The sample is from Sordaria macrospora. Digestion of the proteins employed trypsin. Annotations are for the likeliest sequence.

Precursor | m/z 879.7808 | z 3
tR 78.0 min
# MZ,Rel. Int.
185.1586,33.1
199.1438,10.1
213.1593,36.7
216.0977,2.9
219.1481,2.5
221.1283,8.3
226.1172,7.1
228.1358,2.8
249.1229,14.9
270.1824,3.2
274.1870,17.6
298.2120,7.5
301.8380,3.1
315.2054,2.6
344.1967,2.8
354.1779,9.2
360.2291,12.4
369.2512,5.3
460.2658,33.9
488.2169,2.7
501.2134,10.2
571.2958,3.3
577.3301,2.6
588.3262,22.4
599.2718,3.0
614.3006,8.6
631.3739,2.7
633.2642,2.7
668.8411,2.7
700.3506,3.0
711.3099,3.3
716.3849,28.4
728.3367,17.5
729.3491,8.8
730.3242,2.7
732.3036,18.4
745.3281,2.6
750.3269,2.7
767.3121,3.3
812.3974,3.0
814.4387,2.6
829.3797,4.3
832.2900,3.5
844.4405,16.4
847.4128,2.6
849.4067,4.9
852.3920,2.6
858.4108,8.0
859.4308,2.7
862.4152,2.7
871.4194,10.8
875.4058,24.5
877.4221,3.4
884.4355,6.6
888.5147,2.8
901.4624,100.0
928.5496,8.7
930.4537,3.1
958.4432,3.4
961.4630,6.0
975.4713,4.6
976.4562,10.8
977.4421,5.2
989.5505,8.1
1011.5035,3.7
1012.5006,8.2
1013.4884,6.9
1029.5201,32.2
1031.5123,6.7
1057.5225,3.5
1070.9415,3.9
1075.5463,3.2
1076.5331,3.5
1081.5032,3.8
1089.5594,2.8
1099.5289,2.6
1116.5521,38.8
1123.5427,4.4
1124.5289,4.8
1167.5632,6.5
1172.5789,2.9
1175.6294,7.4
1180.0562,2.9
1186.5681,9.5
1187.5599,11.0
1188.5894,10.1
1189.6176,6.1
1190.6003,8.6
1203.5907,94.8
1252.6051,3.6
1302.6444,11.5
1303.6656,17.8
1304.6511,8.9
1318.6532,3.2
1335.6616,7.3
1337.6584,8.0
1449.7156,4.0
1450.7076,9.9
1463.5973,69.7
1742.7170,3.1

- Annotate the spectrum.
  {"y2": 274.19, "y3": 460.27, "y4": 588.33, "y5": 716.38, "y6": 844.44, "y7": 901.46, "y8": 1029.52, "y9": 1116.55, "y10": 1203.59, "y11": 1302.64, "y12": 1449.72, "b2": 213.16, "b3": 360.23, "b7": 814.44, "b8": 961.46, "b10": 1188.59, "b11": 1335.66, "y4-NH3": 571.30, "y7-NH3": 884.44, "y8-NH3": 1012.50, "y9-NH3": 1099.53, "y10-NH3": 1186.57, "y17-H2O++": 1031.51, "b9-NH3": 1057.52, "b11-NH3": 1318.65, "int SQ": 216.10, "int FT-CO": 221.13, "int PQ": 226.12, "int LN": 228.14, "int FT": 249.12, "int PQQ": 354.18, "int PQQM[Oxidation]": 501.21, "int PQQM[Oxidation]LN": 728.34}

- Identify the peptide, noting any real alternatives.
    LVFTPQQM[Oxidation]LNFVSSQGQQQWVR (0.99)

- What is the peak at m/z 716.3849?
  You are looking at y5 at m/z 716.3849, which corresponds to the last 5 residues (QQWVR), charge 1+.